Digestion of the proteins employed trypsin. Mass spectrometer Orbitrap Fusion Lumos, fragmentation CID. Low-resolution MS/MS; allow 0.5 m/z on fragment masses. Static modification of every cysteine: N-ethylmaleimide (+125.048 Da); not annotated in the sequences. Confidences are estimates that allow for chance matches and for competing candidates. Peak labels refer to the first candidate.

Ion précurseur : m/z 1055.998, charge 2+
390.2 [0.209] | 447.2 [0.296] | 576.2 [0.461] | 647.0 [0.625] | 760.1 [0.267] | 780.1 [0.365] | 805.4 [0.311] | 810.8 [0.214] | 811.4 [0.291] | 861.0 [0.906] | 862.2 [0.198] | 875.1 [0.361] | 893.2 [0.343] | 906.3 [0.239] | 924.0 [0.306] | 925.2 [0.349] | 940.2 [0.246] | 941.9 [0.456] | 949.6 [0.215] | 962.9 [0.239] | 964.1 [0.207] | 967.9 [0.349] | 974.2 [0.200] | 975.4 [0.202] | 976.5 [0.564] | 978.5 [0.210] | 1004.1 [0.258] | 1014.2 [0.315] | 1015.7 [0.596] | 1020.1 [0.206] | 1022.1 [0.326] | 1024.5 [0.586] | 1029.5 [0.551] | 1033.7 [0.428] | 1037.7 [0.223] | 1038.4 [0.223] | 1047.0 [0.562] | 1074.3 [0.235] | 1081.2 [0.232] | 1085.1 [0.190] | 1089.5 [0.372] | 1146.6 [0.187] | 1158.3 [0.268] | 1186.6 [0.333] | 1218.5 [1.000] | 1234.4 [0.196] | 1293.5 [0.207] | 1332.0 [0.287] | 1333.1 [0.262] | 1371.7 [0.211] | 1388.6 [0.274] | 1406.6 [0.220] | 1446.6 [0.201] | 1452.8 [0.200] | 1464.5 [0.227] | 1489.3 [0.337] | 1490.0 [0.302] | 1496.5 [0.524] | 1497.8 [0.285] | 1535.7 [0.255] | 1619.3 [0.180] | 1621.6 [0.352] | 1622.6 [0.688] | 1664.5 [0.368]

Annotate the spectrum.
mz,ion
447.2,y4
576.2,y5
647.0,y6
760.1,y7
861.0,y8
976.5,y9
1089.5,y10
1218.5,y11
1388.6,y13
1489.3,y14
780.1,b7
893.2,b8
1022.1,b9
1464.5,b13
1535.7,b14
1664.5,b15
875.1,b8-H2O
1004.1,b9-H2O
1047.0,precursor-H2O++
862.2,y8 iso1

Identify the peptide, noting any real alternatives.
DDYEVTGLELDTLAETAQK
Confidence in the match: strong, 90%

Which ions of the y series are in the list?
y4, y5, y6, y7, y8, y9, y10, y11, y13 and y14.

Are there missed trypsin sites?
None.